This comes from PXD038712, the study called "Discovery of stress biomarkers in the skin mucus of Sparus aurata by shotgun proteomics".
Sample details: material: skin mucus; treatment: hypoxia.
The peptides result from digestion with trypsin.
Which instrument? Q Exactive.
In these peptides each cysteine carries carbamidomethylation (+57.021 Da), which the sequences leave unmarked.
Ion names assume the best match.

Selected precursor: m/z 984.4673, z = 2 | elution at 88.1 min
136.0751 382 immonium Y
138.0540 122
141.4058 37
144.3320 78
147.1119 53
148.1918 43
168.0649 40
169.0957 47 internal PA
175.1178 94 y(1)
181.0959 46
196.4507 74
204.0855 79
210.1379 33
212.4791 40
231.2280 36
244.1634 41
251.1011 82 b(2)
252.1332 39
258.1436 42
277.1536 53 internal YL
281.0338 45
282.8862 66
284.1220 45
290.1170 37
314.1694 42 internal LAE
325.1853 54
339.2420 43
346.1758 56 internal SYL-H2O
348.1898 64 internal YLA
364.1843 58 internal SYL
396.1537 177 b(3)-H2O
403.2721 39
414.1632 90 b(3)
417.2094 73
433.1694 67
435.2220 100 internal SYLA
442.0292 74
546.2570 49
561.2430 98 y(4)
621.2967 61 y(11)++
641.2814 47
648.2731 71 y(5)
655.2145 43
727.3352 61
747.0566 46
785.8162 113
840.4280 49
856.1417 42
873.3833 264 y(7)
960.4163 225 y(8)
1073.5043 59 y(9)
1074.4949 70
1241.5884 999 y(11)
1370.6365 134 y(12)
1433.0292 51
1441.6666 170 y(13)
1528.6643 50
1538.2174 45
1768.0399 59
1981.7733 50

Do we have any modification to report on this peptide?
No, none to report.

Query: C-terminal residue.
R, that is, arginine.

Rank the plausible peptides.
1) YSYLAEPALSPQSPCER	90%

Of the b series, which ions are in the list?
b2 and b3.

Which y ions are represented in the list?
y1, y4, y5, y7, y8, y9, y11, y12 and y13.

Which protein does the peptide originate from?
Ankyrin 3 (ANK3, A0A671XW42), residues 1335 to 1351.

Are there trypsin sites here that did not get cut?
There are none.